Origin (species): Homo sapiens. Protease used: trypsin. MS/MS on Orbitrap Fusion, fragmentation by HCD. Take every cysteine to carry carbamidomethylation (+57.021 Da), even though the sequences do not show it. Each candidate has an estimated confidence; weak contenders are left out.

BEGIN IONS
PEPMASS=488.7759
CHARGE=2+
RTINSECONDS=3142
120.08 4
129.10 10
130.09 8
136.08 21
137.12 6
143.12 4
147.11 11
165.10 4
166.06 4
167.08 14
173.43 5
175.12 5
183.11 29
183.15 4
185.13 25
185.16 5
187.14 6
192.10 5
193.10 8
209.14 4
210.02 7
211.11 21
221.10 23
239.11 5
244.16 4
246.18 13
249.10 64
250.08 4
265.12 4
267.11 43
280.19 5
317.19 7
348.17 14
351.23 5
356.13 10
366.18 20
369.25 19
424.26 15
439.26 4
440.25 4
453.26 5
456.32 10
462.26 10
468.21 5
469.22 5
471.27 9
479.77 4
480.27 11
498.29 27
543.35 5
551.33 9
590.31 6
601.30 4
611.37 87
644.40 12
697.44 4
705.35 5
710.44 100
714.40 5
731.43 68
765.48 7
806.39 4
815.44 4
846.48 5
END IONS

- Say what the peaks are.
  y1 = 185.13; a2 = 239.11; b2-H2O = 249.10; b2 = 267.11; b3-H2O = 348.17; b3 = 366.18; y3 = 369.25; y7++ = 424.26; precursor-H2O++ = 479.77; y4 = 498.29; y5 = 611.37; y6 = 710.44

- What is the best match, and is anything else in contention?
  EHVIEALR(+10)
Estimated confidence: 0.99
Runners-up: none close

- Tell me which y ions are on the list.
  y1, y3, y4, y5, y6 and y7.

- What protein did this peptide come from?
  Ribosomal protein uL16-like (RPL10L, Q96L21), residues 146 to 153 (not unique: other genes encoding it, 1).

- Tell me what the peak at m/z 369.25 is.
  m/z 369.25, ion y3, the last 3 residues (ALR), charge 1+.

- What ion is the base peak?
  The peak at m/z 710.44 belongs to y6, i.e. the last 6 residues (VIEALR), charge 1+.